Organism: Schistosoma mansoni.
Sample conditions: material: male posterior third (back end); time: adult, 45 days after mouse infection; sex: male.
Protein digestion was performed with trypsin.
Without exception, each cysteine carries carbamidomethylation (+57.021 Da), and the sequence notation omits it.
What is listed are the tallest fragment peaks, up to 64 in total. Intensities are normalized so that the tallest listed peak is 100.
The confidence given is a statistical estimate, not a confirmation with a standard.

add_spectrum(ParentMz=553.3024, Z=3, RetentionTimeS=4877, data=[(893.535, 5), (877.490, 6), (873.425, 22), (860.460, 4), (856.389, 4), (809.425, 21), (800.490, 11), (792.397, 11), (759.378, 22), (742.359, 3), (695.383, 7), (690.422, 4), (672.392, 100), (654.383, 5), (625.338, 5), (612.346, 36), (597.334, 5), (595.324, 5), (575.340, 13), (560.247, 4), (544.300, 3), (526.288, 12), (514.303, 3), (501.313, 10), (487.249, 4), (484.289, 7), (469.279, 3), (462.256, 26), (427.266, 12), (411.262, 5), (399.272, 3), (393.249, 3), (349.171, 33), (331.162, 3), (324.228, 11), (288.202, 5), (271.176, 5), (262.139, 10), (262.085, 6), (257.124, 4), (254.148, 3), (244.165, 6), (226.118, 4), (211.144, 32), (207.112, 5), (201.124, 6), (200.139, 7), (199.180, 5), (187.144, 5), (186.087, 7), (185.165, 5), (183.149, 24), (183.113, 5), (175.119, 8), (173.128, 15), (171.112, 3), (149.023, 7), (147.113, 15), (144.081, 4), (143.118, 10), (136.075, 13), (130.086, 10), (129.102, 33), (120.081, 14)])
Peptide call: KAGGLGQM(+15.99)NIPLLSDK
Match confidence: confident, 99%
Modified residues: oxidation on M8 | Theoretical neutral mass: 1656.8869 Da | Bonds covered: 12 of 15 | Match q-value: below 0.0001 | Observed mass: 1656.885 Da
Peak labels: 147.113 y1 | 262.139 y2 | 349.171 y3 | 462.256 y4 | 575.340 y5 | 672.392 y6 | 200.139 b2 | 427.266 b5 | 484.289 b6 | 612.346 b7 | 759.378 b8 | 873.425 b9 | 129.102 y1-18 | 130.086 y1-17 | 331.162 y3-18 | 654.383 y6-18 | 183.113 b2-17 | 120.081 b3-18^2+ | 595.324 b7-17 | 695.383 b8-64 | 742.359 b8-17 | 809.425 b9-64 | 399.272 a5 | 143.118 internal-GL-28 | 171.112 internal-GL | 173.128 internal-LS-28 | 183.149 internal-IP-28 | 186.087 internal-GQ | 201.124 internal-LS | 211.144 internal-IP | 262.085 internal-M(+15.99)N | 324.228 internal-IPL | 411.262 internal-PLLS | 526.288 internal-PLLSD